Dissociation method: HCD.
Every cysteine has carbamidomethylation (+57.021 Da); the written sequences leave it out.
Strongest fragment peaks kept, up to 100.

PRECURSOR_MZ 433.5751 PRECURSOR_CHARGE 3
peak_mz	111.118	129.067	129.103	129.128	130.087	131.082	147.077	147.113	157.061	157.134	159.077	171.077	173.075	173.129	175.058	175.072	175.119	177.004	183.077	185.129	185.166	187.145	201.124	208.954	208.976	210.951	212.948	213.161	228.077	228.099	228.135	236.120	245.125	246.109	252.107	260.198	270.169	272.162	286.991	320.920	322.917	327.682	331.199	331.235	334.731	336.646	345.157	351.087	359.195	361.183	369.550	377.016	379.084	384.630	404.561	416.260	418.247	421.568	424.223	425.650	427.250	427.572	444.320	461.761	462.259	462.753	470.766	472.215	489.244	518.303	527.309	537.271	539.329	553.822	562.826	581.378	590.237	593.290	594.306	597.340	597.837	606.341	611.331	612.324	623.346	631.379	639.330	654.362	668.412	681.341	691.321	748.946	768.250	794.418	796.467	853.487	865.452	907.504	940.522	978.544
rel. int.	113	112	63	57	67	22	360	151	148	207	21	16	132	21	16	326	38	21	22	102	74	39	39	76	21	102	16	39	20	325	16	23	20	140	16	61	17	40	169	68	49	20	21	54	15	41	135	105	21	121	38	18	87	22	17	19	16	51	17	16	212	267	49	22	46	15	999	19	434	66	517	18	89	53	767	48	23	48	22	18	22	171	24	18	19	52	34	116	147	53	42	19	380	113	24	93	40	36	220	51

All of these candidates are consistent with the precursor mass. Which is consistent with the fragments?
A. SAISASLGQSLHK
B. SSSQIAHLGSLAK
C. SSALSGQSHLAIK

C.

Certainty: 0.99
Assigned peaks:
* 147.113 = y1
* 260.198 = y2
* 331.235 = y3
* 444.320 = y4
* 581.378 = y5
* 668.412 = y6
* 796.467 = y7
* 853.487 = y8
* 427.250 = y8^2
* 940.522 = y9
* 470.766 = y9^2
* 527.309 = y10^2
* 562.826 = y11^2
* 606.341 = y12^2
* 404.561 = y12^3
* 175.072 = b2
* 246.109 = b3
* 359.195 = b4
* 129.103 = y1-18
* 130.087 = y1-17
* 418.247 = y8-18^2
* 461.761 = y9-18^2
* 518.303 = y10-18^2
* 553.822 = y11-18^2
* 597.340 = y12-18^2
* 157.061 = b2-18
* 228.099 = b3-18
* 147.077 = a2
* 331.199 = a4
* 427.572 = parent-18^3
* 131.082 = internal SA-28
* 157.134 = internal AL-28
* 159.077 = internal SA
* 173.129 = internal LS-28
* 185.129 = internal AL
* 201.124 = internal LS
* 272.162 = internal SAL
* 597.837 = y12-18^2 iso1